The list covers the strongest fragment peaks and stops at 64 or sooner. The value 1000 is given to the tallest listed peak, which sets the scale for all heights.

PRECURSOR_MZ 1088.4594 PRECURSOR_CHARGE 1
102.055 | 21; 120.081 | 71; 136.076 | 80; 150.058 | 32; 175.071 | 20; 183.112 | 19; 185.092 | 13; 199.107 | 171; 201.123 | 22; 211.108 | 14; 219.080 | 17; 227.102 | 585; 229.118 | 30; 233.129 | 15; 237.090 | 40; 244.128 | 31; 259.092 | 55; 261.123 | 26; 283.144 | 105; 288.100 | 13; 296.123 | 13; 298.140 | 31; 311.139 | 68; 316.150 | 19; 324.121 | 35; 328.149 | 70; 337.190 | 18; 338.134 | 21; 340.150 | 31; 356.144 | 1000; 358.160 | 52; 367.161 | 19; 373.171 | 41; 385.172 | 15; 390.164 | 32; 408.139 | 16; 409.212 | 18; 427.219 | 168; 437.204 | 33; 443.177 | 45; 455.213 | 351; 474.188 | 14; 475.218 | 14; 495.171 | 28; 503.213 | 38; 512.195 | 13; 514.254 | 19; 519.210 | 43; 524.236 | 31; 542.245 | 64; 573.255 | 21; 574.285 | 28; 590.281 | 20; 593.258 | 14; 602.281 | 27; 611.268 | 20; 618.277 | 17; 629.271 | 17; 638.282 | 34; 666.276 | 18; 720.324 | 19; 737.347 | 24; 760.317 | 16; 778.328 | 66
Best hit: FYPEEVSSM
Est. probability: 90%
Modified residues: none
Formula: C49H69N9O17S
Theoretical neutral mass: 1087.4532 Da
Precursor mass error: -1.0 ppm
Bonds covered: 5 of 8
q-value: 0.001
From protein: Heat shock cognate 71 kDa protein (HSPA8, P11142)
Protein positions: 114-122
Species: Homo sapiens
Neutral mass: 1087.452 Da
Fragment matches:
  102.06 immonium E
  120.08 immonium F
  136.08 immonium Y
  150.06 y1
  219.08 y2-H2O
  237.09 y2
  283.14 a2
  311.14 b2
  324.12 y3
  638.28 a5
  666.28 b5
  760.32 y7-H2O
  778.33 y7

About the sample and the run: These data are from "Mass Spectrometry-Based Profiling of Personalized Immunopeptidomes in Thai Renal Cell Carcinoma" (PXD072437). Sample from Homo sapiens. Sample details: material: kidney tumour tissue; clinical group: renal cell carcinoma; extract: HLA class I immunopeptides (W6/32 immunoprecipitation); fraction: 3. There was no protease digestion in this experiment. The instrument was Q Exactive HF.